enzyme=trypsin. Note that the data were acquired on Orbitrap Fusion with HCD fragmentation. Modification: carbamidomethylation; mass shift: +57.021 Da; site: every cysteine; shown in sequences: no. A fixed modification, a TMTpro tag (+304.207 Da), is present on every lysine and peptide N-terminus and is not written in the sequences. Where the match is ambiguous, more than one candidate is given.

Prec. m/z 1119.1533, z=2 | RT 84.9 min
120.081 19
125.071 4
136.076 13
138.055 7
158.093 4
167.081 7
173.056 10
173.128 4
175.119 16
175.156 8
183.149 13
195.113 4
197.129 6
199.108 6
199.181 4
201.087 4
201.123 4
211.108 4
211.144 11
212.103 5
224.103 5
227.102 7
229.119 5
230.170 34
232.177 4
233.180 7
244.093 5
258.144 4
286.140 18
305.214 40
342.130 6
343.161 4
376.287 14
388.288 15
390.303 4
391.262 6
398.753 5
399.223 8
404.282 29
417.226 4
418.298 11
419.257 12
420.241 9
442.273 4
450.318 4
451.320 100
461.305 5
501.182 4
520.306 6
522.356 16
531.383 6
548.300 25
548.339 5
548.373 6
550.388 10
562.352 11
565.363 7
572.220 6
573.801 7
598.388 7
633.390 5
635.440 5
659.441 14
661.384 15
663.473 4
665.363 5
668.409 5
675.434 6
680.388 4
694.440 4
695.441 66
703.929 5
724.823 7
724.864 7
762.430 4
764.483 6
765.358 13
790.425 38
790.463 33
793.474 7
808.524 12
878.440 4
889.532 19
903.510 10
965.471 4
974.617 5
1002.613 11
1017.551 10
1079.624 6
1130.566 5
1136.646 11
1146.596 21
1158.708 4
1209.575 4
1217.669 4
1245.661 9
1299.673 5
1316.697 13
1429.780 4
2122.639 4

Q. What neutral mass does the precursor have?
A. Multiplying (m/z − 1.00728) by 2 gives a neutral mass of 2236.292 Da.

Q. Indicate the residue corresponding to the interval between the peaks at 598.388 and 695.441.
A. That is a gap of 97.053, so it matches proline (P) (residue mass 97.053).

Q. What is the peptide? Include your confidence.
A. NELELNEVALLPFK
How sure: confident, 99%

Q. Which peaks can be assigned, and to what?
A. 120.081 (imm. F), 305.214 (tag ion), 343.161 (int. NEV), 391.262 (a1), 419.257 (b1), 451.320 (y1), 520.306 (a2), 548.300 (b2), 598.388 (y2), 633.390 (a3), 661.384 (b3), 695.441 (y3), 762.430 (a4), 790.425 (b4), 808.524 (y4), 903.510 (b5), 1017.551 (b6), 1146.596 (b7), 1217.669 (a8), 1245.661 (b8), 1299.673 (b9-17), 1316.697 (b9), 1429.780 (b10)

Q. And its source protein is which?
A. Coiled-coil domain-containing protein 141 (Ccdc141, D3ZEY0), residues 526 to 539 (shared; other genes: 1).